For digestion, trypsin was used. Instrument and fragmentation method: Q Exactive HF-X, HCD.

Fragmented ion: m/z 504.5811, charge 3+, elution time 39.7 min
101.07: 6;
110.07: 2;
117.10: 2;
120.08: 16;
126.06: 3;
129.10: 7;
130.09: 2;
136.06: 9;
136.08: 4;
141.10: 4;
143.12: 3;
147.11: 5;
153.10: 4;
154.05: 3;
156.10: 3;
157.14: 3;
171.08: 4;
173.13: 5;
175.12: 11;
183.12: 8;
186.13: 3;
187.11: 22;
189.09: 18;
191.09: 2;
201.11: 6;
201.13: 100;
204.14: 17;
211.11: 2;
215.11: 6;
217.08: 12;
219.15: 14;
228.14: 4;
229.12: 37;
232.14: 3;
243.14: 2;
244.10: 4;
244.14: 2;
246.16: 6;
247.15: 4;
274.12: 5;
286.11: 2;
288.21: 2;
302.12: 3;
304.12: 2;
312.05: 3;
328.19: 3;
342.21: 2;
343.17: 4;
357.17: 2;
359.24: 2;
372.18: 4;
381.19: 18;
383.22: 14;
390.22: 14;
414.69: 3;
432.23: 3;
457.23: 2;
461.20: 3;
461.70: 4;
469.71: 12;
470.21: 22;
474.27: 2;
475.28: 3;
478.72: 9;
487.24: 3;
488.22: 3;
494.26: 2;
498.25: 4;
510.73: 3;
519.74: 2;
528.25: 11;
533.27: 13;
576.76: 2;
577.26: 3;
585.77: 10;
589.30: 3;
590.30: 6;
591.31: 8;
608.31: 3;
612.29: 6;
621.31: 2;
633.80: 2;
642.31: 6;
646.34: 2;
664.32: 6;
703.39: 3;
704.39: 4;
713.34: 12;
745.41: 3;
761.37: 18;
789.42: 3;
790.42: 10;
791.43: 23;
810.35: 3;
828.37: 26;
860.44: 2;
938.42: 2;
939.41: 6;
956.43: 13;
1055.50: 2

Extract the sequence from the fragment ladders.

The precursor at m/z 504.5811 with charge 3+ has a neutral mass of 1510.721 Da.

y ladder from the C-terminus, baseline water + proton = 19.018:
y1 175.12: +156.10 = R
y2 246.16: +71.04 = A
y3 383.22: +137.06 = H
y4 498.25: +115.03 = D
y5 612.29: +114.04 = N
y6 713.34: +101.05 = T
y7 828.37: +115.03 = D
y8 956.43: +128.06 = Q
y9 1055.50: +99.07 = V
From the final y ion to the full peptide (MH+): 456.23 = a stretch that the mass alone does not identify

b series | from N-terminus | start H+ (1.007):
b2 229.12: +228.11 = possibly D + L/I, or E + V, or M + P
b3 342.21: +113.09 = L/I
b4 457.23: +115.02 = D

Sequence with mass gaps: <gap 228.11>LDVQDTNDHAR. I and L are not distinguished.

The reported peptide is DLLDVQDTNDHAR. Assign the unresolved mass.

DL accounts for the 228.11 gap (calc. 228.111).
Its calculated mass is 1510.701 Da, and the precursor gives 1510.721.

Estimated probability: 0.99
Peak labels:
ion	m/z
Q immonium	101.07
H immonium	110.07
y1+	175.12
int DV-CO	187.11
a2+	201.13
b2-H2O+	211.11
int DV	215.11
int VQ	228.14
b2+	229.12
int QD	244.10
y2+	246.16
int LDV	328.19
b3+	342.21
int DVQ	343.17
y6++	357.17
y3+	383.22
y7++	414.69
b4+	457.23
y8-H2O++	469.71
y8-NH3++	470.21
y8++	478.72
y4+	498.25
y9-NH3++	519.74
y9++	528.25
y10-H2O++	576.76
y10-NH3++	577.26
y10++	585.77
y5+	612.29
y11-NH3++	633.80
y11++	642.31
y6+	713.34
y7+	828.37
y8-H2O+	938.42
y8-NH3+	939.41
y8+	956.43
y9+	1055.50
Further peaks fit a co-eluting peptide: SESLDDALR/2 at m/z 503.25, with b2+ 217.08, y2+ 288.21, b3+ 304.12, y3+ 359.24, y4+ 474.27, y5+ 589.30, y7+ 789.42